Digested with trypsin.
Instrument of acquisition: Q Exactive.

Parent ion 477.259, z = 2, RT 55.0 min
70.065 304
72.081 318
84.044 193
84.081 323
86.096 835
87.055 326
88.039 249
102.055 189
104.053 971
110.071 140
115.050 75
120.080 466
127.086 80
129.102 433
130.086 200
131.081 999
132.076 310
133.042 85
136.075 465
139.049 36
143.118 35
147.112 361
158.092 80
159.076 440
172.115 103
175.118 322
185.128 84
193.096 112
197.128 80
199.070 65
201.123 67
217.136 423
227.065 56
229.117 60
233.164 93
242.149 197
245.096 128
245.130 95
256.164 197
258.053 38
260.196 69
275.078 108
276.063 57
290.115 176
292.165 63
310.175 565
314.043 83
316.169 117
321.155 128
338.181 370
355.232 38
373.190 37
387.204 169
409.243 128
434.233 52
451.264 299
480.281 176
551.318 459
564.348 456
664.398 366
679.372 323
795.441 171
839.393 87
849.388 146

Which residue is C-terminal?
K (lysine).

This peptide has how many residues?
Residues: 9.

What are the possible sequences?
SAMIAAVYK [99%]

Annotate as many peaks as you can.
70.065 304 unassigned
72.081 318 imm V
84.044 193 unassigned
84.081 323 imm K-NH3
86.096 835 imm L/I
87.055 326 unassigned
88.039 249 unassigned
102.055 189 unassigned
104.053 971 imm M
110.071 140 unassigned
115.050 75 unassigned
120.080 466 unassigned
127.086 80 unassigned
129.102 433 y1-H2O
130.086 200 y1-NH3
131.081 999 a2
132.076 310 unassigned
133.042 85 unassigned
136.075 465 imm Y
139.049 36 unassigned
143.118 35 unassigned
147.112 361 y1
158.092 80 unassigned
159.076 440 b2
172.115 103 unassigned
175.118 322 unassigned
185.128 84 internal-IA
193.096 112 unassigned
197.128 80 unassigned
199.070 65 unassigned
201.123 67 unassigned
217.136 423 internal-MI-CO
227.065 56 unassigned
229.117 60 unassigned
233.164 93 unassigned
242.149 197 internal-AAV
245.096 128 unassigned
245.130 95 internal-MI
256.164 197 internal-IAA
258.053 38 unassigned
260.196 69 unassigned
275.078 108 unassigned
276.063 57 unassigned
290.115 176 b3
292.165 63 y2-H2O
310.175 565 y2
314.043 83 unassigned
316.169 117 internal-AMI
321.155 128 unassigned
338.181 370 unassigned
355.232 38 internal-IAAV
373.190 37 unassigned
387.204 169 internal-AMIA
409.243 128 y3
434.233 52 unassigned
451.264 299 unassigned
480.281 176 y4
551.318 459 y5
564.348 456 unassigned
664.398 366 y6
679.372 323 unassigned
795.441 171 y7
839.393 87 unassigned
849.388 146 unassigned

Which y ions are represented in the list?
y1, y2, y3, y4, y5, y6 and y7.